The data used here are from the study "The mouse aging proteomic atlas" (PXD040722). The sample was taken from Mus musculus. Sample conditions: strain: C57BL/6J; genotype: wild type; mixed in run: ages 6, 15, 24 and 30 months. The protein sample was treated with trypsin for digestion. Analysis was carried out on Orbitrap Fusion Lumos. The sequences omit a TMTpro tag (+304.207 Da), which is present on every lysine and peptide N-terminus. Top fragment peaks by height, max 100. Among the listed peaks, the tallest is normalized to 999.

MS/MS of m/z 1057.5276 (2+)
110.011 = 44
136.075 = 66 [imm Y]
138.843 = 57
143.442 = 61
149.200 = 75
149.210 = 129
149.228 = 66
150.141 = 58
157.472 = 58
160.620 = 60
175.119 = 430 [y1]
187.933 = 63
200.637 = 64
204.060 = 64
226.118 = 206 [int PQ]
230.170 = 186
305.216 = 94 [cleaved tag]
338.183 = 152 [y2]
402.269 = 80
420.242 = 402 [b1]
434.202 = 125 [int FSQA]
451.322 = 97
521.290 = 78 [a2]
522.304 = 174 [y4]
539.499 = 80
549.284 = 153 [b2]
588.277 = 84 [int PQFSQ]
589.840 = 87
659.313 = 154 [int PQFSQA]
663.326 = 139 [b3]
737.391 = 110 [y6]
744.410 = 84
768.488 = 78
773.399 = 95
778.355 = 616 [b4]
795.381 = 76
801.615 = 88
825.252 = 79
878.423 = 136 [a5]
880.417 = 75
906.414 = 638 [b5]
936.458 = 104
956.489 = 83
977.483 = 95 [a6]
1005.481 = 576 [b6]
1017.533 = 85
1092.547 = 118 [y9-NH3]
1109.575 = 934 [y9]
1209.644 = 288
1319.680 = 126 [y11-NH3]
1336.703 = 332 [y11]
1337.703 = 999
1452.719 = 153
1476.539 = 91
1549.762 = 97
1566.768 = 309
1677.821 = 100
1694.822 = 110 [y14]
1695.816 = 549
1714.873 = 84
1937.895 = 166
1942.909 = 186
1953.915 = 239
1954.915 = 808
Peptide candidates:
#1 DENDQVPQFSQAIYR, probability 99%
Modified residues: only the fixed ones; Elemental formula: C86[13C]7H141N23[15N]2O31; Intensity explained: 49%; Backbone bonds with an ion: 10 of 14; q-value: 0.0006; From protein: Cadherin-16 (Cdh16, O88338); Position in protein: 120-134; Neutral mass: 2113.041 Da; Residues whose order the peaks leave open: P7-F9, S10-Q11, A12-I13